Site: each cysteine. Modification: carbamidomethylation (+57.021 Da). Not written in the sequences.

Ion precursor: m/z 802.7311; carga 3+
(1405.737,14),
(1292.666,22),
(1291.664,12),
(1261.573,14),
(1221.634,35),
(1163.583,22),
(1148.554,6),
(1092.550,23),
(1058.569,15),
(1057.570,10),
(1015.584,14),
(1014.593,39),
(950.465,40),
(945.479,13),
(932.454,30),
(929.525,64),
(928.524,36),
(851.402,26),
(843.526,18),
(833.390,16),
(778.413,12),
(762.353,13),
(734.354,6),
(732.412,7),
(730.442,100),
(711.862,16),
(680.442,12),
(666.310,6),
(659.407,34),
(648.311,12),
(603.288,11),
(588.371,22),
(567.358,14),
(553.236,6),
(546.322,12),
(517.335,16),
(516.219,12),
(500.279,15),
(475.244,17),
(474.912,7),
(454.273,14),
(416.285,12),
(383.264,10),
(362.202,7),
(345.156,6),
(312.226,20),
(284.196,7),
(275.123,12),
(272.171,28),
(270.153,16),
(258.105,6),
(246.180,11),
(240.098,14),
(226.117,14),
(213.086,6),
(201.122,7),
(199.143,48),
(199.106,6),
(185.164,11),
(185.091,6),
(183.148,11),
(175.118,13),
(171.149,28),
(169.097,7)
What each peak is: [(240.098, "b2-H2O"), (246.180, "y2"), (258.105, "b2"), (416.285, "y4"), (517.335, "y5"), (553.236, "b5"), (588.371, "y6"), (648.311, "b6-H2O"), (659.407, "y7"), (666.310, "b6"), (730.442, "y8"), (762.353, "b8-H2O"), (833.390, "b9-H2O"), (843.526, "y9"), (851.402, "b9"), (932.454, "b10-H2O"), (950.465, "b10"), (1014.593, "y11")]
Likeliest peptide: EQASHLGGAVFS[Phospho]GAGNIAAATGLVK
Reliability: 99%
Mods: phosphorylation on S12
Bond coverage: 13 of 24
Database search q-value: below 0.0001

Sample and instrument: The study's record names Macaca mulatta and Rattus norvegicus. The study develops an antibody-free, single-shot LC-MS/MS method to profile phosphorylation across the whole heat-stable tau protein, first in young versus aged rat frontal cortex and then in rhesus macaque prefrontal cortex. Macaques of different ages, young (<18 years) and aged (>18 years), including an aged animal with known low tau phosphorylation, were analysed. Each sample was run as total lysate and after TiO2 phosphopeptide enrichment, using either DTT or TCEP reduction. The sample: material: dorsolateral prefrontal cortex; time: 25.3 years of age; age group: aged; extract: heat-stable fraction, TiO2 phosphopeptide enrichment. Peptides were generated by digestion with trypsin. Data acquired on Q Exactive.